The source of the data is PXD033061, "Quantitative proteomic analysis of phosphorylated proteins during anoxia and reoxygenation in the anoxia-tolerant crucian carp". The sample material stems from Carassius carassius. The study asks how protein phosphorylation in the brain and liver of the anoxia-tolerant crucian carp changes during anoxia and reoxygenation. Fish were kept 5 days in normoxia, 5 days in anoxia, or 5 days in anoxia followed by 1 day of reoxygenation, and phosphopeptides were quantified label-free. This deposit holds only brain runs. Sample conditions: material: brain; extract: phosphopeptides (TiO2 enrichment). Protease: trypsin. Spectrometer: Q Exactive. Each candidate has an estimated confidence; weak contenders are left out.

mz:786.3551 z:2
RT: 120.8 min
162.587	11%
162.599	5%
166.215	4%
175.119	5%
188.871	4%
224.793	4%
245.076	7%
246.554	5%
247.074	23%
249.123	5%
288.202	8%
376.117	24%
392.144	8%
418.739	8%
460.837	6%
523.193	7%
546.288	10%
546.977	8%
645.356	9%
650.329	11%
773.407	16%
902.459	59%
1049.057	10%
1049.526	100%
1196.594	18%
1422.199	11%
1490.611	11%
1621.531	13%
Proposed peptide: MDEFFEQVEEIR
P(correct): 99%
Molecular formula: C69H102N16O24S | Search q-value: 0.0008 | Termini: one end was not made by the enzyme | Stretches of unproven order: M1-D2
Peak assignments: {"1049.526": "y(8)", "902.459": "y(7)", "376.117": "b(3)", "247.074": "b(2)", "1196.594": "y(9)", "773.407": "y(6)", "546.288": "y(4)", "645.356": "y(5)", "288.202": "y(2)", "392.144": "int(DEF)", "245.076": "int(DE)", "175.119": "y(1)"}